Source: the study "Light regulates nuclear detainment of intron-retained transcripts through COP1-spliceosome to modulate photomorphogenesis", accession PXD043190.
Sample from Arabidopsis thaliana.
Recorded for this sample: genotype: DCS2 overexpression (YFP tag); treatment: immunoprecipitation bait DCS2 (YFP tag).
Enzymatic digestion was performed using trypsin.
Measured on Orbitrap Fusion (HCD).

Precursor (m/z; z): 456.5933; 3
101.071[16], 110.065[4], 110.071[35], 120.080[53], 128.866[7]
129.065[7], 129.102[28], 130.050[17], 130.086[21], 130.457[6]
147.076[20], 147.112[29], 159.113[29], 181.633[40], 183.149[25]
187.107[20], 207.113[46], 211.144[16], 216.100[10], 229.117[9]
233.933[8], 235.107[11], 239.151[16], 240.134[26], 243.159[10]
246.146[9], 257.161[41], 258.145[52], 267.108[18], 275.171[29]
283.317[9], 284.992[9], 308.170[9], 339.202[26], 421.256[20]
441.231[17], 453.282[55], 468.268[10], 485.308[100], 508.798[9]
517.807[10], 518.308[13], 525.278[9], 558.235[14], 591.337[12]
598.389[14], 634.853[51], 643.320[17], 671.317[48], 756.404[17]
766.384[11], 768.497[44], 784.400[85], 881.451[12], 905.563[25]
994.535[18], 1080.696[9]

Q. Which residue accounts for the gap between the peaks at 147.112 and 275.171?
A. The observed gap, 128.059, agrees with the residue mass of glutamine (Q), 128.059.

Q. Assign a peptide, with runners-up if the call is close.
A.
1. VSFEHGLLPIQK | 99%

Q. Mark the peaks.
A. imm(Q) 101.071, imm(H) 110.071, imm(F) 120.080, y1-H2O 129.102, y1-NH3 130.086, y1 147.112, a2 159.113, LP-CO internal 183.149, b2 187.107, SF-CO internal 207.113, LP internal 211.144, SF internal 235.107, y4²⁺ 243.159, y2-H2O 257.161, y2-NH3 258.145, EH internal 267.108, y2 275.171, HGL internal 308.170, PIQ internal 339.202, HGLL internal 421.256, y8²⁺ 453.282, y4 485.308, y9-H2O²⁺ 508.798, y9²⁺ 517.807, y10²⁺ 591.337, y5 598.389, y11²⁺ 634.853, y7 768.497, y8 905.563

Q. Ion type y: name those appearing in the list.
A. y1, y2, y4, y5, y7, y8, y9, y10 and y11.